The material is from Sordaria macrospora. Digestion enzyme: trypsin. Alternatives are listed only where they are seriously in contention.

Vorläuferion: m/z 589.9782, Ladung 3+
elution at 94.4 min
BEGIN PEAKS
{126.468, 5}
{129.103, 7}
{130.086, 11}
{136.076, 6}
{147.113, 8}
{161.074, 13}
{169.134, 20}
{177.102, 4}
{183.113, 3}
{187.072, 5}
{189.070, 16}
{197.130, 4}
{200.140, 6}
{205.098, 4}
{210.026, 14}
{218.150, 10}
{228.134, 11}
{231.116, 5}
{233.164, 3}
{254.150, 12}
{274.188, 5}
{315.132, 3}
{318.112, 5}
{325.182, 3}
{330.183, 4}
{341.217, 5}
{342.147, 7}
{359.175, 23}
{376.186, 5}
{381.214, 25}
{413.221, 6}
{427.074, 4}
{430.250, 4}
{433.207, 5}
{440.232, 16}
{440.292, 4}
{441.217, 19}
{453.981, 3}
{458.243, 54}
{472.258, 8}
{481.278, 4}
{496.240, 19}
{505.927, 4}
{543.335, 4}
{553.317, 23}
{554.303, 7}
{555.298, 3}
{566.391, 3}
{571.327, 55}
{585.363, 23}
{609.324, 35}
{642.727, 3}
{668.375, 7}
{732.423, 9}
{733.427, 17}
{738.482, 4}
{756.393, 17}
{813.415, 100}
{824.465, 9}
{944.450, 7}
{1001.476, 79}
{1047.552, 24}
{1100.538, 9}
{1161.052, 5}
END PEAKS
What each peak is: y1-H2O 129.103, y1-NH3 130.086, imm(Y) 136.076, y1 147.113, internal GM-CO 161.074, internal PV-CO 169.134, internal GF-CO 177.102, internal GM 189.070, internal PV 197.130, a2 200.140, internal GF 205.098, y2 218.150, b2 228.134, internal VM 231.116, internal PVG 254.150, internal VMV 330.183, b3-NH3 342.147, b3 359.175, internal FLD 376.186, y3 381.214, a4 430.250, internal GFLD 433.207, b4-H2O 440.232, b4-NH3 441.217, b4 458.243, y4 496.240, a5 543.335, b5-H2O 553.317, b5-NH3 554.303, b5 571.327, y5 609.324, b6 668.375, y6 756.393, y7 813.415, b8 824.465, y8 944.450, y9 1001.476, y10 1100.538
Sequences that fit: {"QVMVIPVGMGFLDYAK": 0.99}
PTMs: none
Elemental formula: C82H130N18O21S2
Calculated monoisotopic mass: 1766.9099 Da
Intensity explained: 79%
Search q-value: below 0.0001
Organism: Sordaria macrospora
Order not fixed by the main ion series: Q1-V2